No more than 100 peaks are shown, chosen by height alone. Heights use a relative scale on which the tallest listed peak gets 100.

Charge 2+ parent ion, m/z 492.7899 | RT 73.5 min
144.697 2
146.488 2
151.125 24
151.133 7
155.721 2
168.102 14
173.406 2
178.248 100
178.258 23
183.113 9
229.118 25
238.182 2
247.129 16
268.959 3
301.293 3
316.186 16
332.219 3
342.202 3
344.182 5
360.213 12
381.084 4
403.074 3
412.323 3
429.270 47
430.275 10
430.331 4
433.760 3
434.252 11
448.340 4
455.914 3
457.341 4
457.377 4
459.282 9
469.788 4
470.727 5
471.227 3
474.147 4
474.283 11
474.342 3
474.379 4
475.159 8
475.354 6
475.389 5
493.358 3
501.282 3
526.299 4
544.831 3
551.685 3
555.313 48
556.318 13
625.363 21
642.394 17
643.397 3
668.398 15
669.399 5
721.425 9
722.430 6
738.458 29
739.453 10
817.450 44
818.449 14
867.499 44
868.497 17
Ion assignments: y2 = 247.129 | y3 = 360.213 | y4 = 459.282 | b5 = 526.299 | b6 = 625.363 | b7 = 738.458 | b8 = 867.499 | y2-18 = 229.118 | y3-18 = 342.202 | y5-18 = 555.313 | b7-17 = 721.425 | y5-18 iso1 = 556.318 | b7-17 iso1 = 722.430 | b8 iso1 = 868.497
Top hit: ALLNNVIEV
Match confidence: 99%
Mods: none; Chemical formula: C44H77N11O14; Precursor error: +0.1 ppm; Intensity explained: 34%; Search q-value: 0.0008; Taxon: Homo sapiens; Order taken from the database: A1-N5

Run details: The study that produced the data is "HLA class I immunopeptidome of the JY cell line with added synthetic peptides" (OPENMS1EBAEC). The sample was obtained from Homo sapiens. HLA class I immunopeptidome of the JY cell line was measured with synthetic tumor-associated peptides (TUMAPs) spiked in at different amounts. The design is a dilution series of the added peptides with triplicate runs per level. Recorded for this sample: strain: JY cell line. Data were acquired on peptides that had not been treated with a protease. Precursors were fragmented using CID.